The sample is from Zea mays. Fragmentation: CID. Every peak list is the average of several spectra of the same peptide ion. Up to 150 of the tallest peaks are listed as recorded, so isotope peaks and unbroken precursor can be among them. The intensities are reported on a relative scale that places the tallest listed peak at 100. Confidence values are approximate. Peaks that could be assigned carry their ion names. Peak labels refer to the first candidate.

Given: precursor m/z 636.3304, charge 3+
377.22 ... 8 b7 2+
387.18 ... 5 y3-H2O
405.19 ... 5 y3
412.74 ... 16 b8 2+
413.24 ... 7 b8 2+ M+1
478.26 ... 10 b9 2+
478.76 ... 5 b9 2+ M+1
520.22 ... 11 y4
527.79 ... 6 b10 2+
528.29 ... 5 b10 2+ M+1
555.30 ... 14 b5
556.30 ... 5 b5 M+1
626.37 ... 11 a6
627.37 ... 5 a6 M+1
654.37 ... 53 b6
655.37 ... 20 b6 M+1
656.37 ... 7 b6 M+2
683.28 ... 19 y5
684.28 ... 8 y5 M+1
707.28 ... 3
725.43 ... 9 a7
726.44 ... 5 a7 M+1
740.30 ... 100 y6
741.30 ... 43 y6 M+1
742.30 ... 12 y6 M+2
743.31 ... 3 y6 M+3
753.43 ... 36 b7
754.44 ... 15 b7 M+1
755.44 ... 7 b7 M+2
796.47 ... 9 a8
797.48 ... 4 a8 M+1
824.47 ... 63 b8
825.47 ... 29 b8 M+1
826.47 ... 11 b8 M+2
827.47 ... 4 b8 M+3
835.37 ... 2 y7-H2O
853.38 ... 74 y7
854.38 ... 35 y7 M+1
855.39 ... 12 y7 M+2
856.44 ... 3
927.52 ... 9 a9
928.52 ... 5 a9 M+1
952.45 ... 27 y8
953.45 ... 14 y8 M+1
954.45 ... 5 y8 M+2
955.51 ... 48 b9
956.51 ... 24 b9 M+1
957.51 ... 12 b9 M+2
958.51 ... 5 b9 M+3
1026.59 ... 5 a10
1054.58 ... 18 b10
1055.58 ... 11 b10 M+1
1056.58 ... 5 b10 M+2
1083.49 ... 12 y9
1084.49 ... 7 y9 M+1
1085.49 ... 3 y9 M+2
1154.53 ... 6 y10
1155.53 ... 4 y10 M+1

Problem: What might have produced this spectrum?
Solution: MRPLGVVAMVLGYDEEK (very strong)

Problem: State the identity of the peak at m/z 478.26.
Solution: Peak m/z 478.26 -> b9 2+: the first 9 residues (MRPLGVVAM), charge 2+.